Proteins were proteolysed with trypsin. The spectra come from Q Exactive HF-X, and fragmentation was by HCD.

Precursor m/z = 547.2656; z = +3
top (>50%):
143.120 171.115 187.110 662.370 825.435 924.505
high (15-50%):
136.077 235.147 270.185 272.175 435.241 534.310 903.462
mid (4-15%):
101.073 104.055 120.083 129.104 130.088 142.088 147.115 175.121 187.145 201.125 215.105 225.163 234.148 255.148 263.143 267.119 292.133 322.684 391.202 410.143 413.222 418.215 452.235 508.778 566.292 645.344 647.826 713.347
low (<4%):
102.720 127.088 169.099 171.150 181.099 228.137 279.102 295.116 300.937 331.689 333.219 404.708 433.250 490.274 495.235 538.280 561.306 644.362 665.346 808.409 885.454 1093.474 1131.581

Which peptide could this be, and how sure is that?
DVMYDIPSRDDVSK
Est. probability: 0.99
Not ruled out: n/a

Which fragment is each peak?
m/z 104.055: imm M
m/z 129.104: y1-H2O
m/z 130.088: y1-NH3
m/z 136.077: imm Y
m/z 147.115: y1
m/z 187.110: a2
m/z 215.105: b2
m/z 234.148: y2
m/z 333.219: y3
m/z 410.143: internal-MYD
m/z 452.235: y8++
m/z 508.778: y9++
m/z 566.292: y10++
m/z 647.826: y11++
m/z 713.347: y12++
m/z 885.454: y8-H2O
m/z 903.462: y8
m/z 1131.581: y10
Likely also present: AVVYQVYPR, 2+, precursor 547.81. Ions: b2 171.115, y1 175.121, b3 270.185, y2 272.175, b4 433.250, y3 435.241, y4 534.310, b5 561.306, y5 662.370, y6 825.435, y7 924.505